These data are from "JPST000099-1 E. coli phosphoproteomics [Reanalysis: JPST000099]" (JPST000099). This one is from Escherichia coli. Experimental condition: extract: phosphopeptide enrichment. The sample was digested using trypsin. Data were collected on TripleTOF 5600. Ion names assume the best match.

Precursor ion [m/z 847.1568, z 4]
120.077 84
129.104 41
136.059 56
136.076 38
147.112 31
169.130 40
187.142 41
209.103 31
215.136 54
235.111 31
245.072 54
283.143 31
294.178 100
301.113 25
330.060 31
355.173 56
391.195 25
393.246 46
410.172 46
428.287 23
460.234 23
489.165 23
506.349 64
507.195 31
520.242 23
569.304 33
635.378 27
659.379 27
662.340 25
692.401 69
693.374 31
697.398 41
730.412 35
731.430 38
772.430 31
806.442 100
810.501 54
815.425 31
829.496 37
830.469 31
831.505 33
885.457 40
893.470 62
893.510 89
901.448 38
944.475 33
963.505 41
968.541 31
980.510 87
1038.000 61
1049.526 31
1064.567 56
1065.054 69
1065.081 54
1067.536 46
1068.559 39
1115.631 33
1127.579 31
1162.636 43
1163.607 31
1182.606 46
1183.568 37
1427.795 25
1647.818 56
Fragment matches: 147.112 [y1]; 294.178 [y2]; 393.246 [y3]; 635.378 [y5]; 692.401 [y6]; 806.442 [y7]; 893.470 [y8]; 980.510 [y9]; 1067.536 [y10]; 215.136 [b2]; 697.398 [b6]; 968.541 [b9]; 1115.631 [b10]; 1038.000 [b18^2]; 1049.526 [y10-H2O]; 893.510 [b8-H2O]; 1647.818 [b15-H2O]; 187.142 [a2]; 301.113 [NGE internal]; 410.172 [FFD internal]; 136.076 [immonium Y]
Match: LTKPEQLTGFNSEGYFFDEDSSSNGELVFK
Probability: 0.90
Modified residues: none
Formula: C152H221N35O53
Calculated monoisotopic mass: 3384.5674 Da
Intensity explained: 40%
Bonds covered: 14 of 29
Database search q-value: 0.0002
Taxon: Escherichia coli